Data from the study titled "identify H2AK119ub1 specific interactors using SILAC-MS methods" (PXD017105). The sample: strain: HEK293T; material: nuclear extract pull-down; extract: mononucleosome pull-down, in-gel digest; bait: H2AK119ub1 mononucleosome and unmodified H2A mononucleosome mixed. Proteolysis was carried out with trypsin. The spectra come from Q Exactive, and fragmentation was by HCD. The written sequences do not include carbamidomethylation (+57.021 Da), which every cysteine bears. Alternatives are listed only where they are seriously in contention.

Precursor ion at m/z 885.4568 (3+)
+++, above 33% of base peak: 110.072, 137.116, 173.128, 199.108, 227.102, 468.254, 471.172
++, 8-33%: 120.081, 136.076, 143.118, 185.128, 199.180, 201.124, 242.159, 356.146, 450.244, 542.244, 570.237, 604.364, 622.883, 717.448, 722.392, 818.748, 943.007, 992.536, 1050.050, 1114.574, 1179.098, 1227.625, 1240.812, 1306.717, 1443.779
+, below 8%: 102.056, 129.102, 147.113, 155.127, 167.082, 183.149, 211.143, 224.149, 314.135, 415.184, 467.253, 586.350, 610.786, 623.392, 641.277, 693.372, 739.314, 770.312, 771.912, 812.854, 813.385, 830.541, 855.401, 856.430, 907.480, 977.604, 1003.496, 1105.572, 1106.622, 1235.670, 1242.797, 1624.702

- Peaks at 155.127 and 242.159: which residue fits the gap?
  The gap amounts to 87.032; the matching residue is serine (S) at residue mass 87.032.

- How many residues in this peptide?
  The peptide is 23 residues long.

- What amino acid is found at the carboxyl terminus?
  Lysine [K].

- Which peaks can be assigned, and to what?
  102.056: E immonium
110.072: H immonium
120.081: F immonium
137.116: y1-H2O+
155.127: y1+
173.128: a2+
183.149: internal-LP-CO
199.108: internal-PE-CO
201.124: b2+
211.143: internal-LP
224.149: y2-H2O+
227.102: internal-PE
242.159: y2+
314.135: internal-PES
356.146: internal-PEE
415.184: internal-EDVA
450.244: y4-H2O+
468.254: y4+
471.172: internal-PEED
570.237: internal-PEEDV
586.350: y5-H2O+
604.364: y5+
641.277: internal-PEEDVA
717.448: y6+
722.392: y12++
818.748: y21+++
830.541: y7+
907.480: y15++
943.007: y16++
977.604: y8+
992.536: y17++
1050.050: y18++
1105.572: y19-H2O++
1114.574: y19++
1179.098: y20++
1227.625: y21++
1235.670: y10+
1306.717: y11+
1443.779: y12+

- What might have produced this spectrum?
  SLPEEDVAEIQHAEEFLIK[Label:13C(6)15N(2)]PESK[Label:13C(6)15N(2)] (confident)